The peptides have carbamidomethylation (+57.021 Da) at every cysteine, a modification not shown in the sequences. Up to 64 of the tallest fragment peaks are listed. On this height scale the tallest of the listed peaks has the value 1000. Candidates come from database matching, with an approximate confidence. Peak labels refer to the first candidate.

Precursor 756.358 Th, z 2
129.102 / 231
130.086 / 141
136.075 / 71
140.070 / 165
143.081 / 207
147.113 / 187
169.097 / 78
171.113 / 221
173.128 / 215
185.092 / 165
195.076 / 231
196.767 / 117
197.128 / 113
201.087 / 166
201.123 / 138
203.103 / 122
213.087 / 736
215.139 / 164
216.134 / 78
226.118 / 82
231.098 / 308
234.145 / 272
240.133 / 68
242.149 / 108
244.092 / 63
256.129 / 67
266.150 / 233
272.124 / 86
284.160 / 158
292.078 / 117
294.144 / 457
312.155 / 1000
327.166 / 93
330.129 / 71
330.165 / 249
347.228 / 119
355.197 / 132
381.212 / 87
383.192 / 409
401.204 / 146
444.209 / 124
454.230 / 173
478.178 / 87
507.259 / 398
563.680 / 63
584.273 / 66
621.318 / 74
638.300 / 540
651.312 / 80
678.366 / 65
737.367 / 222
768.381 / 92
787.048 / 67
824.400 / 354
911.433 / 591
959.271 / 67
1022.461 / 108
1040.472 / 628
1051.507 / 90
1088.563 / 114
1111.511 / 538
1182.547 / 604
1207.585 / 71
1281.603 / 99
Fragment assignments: y1-H2O+ = 129.10 | y1-NH3+ = 130.09 | internal AA = 143.08 | y1+ = 147.11 | internal VA = 171.11 | internal TV-CO = 173.13 | internal AE = 201.09 | internal TV = 201.12 | a2+ = 203.10 | b2-H2O+ = 213.09 | y2-H2O+ = 216.13 | b2+ = 231.10 | y2+ = 234.15 | internal VAA = 242.15 | internal AAE = 272.12 | internal MC = 292.08 | b3-H2O+ = 312.16 | b3+ = 330.17 | y3+ = 347.23 | b4-H2O+ = 383.19 | b4+ = 401.20 | b5-H2O+ = 454.23 | internal SVMC = 478.18 | y4+ = 507.26 | y5+ = 638.30 | y6+ = 737.37 | y7+ = 824.40 | y8+ = 911.43 | y9-H2O+ = 1022.46 | y9+ = 1040.47 | y10+ = 1111.51 | y11+ = 1182.55
Ranked matches:
- ETVAAESSVMCLSK | firm, 99%
Mods: only the fixed ones | Formula: C61H106N16O24S2 | Calculated mass: 1510.7007 Da | Bond coverage: 12 of 13 | Protein: Elongation factor 2 (LOC127349691, A0A8C4GKB0) | Protein positions: 587-600 | Protein's organism: Dicentrarchus labrax | Precursor neutral mass: 1510.701 Da

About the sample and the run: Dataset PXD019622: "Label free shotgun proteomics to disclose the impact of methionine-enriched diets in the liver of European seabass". The sample was taken from Dicentrarchus labrax. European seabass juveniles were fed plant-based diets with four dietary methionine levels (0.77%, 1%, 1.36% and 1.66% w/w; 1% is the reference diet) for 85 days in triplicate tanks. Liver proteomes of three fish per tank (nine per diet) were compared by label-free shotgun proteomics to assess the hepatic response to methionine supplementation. Liver protein extracted in urea/thiourea/CHAPS, 2-D cleanup, SP3 preparation, Trypsin/LysC digestion; nanoLC on 50 cm C18 EASY-Spray column coupled to Q Exactive, positive DDA top-10 HCD; TOP3 precursor-intensity label-free quantification. The sample: material: liver; time: 85 days of feeding. Digestion of the proteins employed trypsin. The spectra were recorded on Q Exactive.